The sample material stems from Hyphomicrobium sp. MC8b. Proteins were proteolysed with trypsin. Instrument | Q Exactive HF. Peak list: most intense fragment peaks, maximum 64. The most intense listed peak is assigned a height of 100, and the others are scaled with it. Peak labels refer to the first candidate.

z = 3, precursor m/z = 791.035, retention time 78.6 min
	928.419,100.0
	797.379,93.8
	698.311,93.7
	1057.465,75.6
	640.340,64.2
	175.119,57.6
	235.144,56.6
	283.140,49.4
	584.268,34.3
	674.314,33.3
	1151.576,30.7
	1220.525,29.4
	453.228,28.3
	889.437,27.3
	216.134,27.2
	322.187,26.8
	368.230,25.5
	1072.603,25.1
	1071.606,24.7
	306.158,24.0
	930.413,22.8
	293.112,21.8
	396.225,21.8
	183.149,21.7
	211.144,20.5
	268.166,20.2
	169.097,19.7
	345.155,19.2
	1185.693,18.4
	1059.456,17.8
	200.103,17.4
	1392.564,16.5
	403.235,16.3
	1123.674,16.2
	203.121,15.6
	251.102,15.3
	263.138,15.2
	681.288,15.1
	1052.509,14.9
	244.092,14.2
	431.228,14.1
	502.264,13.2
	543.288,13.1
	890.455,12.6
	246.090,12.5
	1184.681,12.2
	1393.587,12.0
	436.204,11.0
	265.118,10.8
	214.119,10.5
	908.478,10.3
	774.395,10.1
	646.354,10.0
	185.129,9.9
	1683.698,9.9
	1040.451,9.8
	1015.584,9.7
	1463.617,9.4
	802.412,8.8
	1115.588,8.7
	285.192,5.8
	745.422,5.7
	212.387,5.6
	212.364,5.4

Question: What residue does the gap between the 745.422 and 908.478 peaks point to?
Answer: A difference of 163.056 is observed; it matches tyrosine (Y), residue mass 163.063.

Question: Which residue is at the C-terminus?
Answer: Arginine, written R.

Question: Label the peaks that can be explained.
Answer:
- 175.119: y1
- 183.149: internal-PL-CO
- 211.144: internal-PL
- 214.119: internal-VN
- 216.134: internal-SK
- 235.144: a2
- 244.092: internal-AGD
- 246.090: internal-NM
- 251.102: internal-YS
- 263.138: b2
- 265.118: internal-YE-CO
- 268.166: internal-PLG
- 293.112: internal-YE
- 322.187: y2
- 431.228: internal-PLGY
- 436.204: y3-NH3
- 453.228: y3
- 502.264: internal-PLGYA
- 584.268: y4
- 681.288: y5-NH3
- 698.311: y5
- 745.422: b7
- 797.379: y6
- 908.478: b8
- 928.419: y7
- 1057.465: y8
- 1151.576: b11
- 1220.525: y9
- 1392.564: y11
- 1463.617: y12
- 1683.698: y14

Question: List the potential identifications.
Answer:
1. VYSKPLGYAGDYEMVNMMFR [0.99]